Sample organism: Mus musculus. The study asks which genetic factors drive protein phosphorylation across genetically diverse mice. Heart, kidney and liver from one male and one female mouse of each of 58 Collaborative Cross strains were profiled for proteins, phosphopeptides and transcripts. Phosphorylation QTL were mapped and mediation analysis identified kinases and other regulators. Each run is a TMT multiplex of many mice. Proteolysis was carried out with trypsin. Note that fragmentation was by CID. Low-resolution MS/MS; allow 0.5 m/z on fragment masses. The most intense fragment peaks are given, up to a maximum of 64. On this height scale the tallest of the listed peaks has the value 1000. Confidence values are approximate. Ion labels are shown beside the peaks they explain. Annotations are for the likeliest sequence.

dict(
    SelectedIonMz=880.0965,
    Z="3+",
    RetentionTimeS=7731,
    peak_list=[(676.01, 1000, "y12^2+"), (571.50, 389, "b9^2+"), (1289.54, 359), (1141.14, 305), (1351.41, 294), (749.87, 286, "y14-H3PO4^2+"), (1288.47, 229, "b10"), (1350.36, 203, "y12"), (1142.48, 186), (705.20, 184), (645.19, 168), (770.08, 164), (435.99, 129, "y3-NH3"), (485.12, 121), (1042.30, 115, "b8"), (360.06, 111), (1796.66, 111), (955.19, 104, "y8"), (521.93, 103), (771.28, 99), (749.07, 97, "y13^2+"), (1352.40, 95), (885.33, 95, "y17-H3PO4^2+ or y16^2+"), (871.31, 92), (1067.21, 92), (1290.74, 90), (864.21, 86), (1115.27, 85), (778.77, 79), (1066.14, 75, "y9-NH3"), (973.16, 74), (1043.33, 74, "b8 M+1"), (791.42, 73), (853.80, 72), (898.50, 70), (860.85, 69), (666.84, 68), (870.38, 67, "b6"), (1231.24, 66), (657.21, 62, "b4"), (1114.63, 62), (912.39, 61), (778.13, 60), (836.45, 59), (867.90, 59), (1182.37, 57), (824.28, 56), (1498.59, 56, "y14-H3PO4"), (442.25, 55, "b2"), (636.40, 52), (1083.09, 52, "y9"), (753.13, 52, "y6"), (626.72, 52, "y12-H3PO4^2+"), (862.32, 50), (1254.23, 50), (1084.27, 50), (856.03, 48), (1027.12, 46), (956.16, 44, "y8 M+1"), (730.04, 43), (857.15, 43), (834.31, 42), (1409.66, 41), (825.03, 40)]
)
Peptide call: [TMT6plex]-IVSQNVGDVFPGIQDSGQDT[Phospho]PR
Estimated confidence: low
Lower-ranked matches: [TMT6plex]-IVSQNVGDVFPGIQDS[Phospho]GQDTPR, low
The site of the modification is ambiguous.
Source protein: Zinc finger and BTB domain-containing protein 20 (Zbtb20, Q8K0L9) | Protein positions: 192-213